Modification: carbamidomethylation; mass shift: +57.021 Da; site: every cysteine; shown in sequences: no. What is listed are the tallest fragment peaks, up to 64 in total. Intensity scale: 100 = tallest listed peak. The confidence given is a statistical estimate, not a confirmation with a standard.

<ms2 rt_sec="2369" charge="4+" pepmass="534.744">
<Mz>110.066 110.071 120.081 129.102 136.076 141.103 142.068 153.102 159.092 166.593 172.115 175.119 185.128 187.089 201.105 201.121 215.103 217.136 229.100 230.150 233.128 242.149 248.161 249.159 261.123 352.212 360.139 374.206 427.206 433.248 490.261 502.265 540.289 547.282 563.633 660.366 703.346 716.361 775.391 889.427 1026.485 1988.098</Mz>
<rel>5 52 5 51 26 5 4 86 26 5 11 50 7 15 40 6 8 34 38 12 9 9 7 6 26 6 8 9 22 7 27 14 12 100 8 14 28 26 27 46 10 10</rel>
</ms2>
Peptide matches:
* PMMLQDQEHHWYLHDR 0.99
Cleavages seen: 8 of 15; Protein match: Kallistatin (SERPINA4, P29622); Residues: 244-259; Organism: Homo sapiens; Measured neutral mass: 2134.947 Da; Order taken from the database: P1-M2, L4-H9, H14-D15
Peaks accounted for: 110.071 is immonium H | 136.076 is immonium Y | 159.092 is immonium W | 175.119 is y1 | 201.105 is a2 | 229.100 is b2 | 360.139 is b3 | 427.206 is y3 | 540.289 is y4 | 703.346 is y5 | 889.427 is y6 | 1026.485 is y7

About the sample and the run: The specimen is from Homo sapiens. Fragmented using HCD.